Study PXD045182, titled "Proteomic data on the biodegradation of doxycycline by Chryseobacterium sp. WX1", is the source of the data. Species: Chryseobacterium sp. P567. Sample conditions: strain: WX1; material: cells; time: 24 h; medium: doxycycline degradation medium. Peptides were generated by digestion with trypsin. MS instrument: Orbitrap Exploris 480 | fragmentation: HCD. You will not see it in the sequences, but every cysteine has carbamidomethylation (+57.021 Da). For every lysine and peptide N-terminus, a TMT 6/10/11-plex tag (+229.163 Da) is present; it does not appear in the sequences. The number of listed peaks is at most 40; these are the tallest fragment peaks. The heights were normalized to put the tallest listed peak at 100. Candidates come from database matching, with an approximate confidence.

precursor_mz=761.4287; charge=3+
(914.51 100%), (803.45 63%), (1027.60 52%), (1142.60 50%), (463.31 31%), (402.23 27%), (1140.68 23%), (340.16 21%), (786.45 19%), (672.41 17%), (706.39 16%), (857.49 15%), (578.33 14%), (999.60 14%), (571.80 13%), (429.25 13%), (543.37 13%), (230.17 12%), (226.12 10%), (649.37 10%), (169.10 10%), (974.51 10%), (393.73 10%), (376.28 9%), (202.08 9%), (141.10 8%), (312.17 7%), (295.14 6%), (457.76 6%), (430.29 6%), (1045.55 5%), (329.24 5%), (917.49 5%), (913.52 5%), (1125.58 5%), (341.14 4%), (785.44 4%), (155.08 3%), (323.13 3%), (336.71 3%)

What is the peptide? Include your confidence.
VTIENAGIIPAGNPGADSK
How sure: 99%
Competing matches: none found

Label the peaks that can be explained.
b7 = 914.51 | y6 = 803.45 | b8 = 1027.60 | y10 = 1142.60 | y2 = 463.31 | y6^2 = 402.23 | b9 = 1140.68 | internal-PAGN = 340.16 | b5 = 786.45 | b4 = 672.41 | y5 = 706.39 | b6 = 857.49 | y3 = 578.33 | a8 = 999.60 | y10^2 = 571.80 | b3 = 543.37 | intact tag = 230.17 | internal-PAG = 226.12 | y4 = 649.37 | internal-PA = 169.10 | y8 = 974.51 | y1 = 376.28 | internal-PA-CO = 141.10 | b2 = 430.29 | y9 = 1045.55 | b1 = 329.24 | y7 = 917.49 | y10-NH3 = 1125.58 | internal-PGAD = 341.14 | y6-H2O = 785.44 | internal-PG = 155.08

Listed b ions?
b1, b2, b3, b4, b5, b6, b7, b8 and b9.

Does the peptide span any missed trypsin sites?
None were missed.

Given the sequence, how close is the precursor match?
theoretical_mz=761.4301; error=-1.8 ppm.

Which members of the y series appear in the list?
y1, y2, y3, y4, y5, y6, y7, y8, y9 and y10.